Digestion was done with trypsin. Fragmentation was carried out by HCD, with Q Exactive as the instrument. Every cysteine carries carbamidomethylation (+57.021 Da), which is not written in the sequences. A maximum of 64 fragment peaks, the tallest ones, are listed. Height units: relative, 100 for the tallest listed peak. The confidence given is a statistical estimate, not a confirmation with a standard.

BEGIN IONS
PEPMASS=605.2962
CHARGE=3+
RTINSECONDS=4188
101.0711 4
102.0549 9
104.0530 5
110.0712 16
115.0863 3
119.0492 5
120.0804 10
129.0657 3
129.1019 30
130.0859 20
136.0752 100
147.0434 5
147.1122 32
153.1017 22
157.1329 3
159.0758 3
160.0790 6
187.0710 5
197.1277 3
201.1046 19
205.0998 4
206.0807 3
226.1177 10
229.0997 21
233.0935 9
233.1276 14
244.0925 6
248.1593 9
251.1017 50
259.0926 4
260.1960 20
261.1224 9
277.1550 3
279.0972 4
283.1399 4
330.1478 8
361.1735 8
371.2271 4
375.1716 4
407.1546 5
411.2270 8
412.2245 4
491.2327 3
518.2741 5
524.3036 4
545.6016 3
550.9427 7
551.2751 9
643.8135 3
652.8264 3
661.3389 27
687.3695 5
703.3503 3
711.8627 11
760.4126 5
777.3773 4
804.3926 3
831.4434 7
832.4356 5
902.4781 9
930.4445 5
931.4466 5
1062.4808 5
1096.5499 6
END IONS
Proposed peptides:
- YPMTPQGHAALEEELK, very high, 99%
Modifications: none
Chemical formula: C80H124N20O26S
Theoretical neutral mass: 1812.8716 Da
Intensity explained: 67%
Observed mass: 1812.867 Da
Ion assignments:
mz,ion
147.1122,y1
260.1960,y2
760.4126,y6
831.4434,y7
902.4781,y8
1096.5499,y10
661.3389,y12^2
711.8627,y13^2
777.3773,y14^2
550.9427,y15^3
261.1224,b2
129.1019,y1-H2O
130.0859,y1-NH3
371.2271,y3-H2O
652.8264,y12-NH3^2
703.3503,y13-NH3^2
233.1276,a2
201.1046,int. PM-CO
205.0998,int. MT-CO
226.1177,int. PQ
229.0997,int. PM
233.0935,int. MT
259.0926,int. EE
283.1399,int. PQG
330.1478,int. PMT
491.2327,int. PQGHA
101.0711,Q immonium
102.0549,E immonium
104.0530,M immonium
110.0712,H immonium
136.0752,Y immonium
551.2751,y15^3+i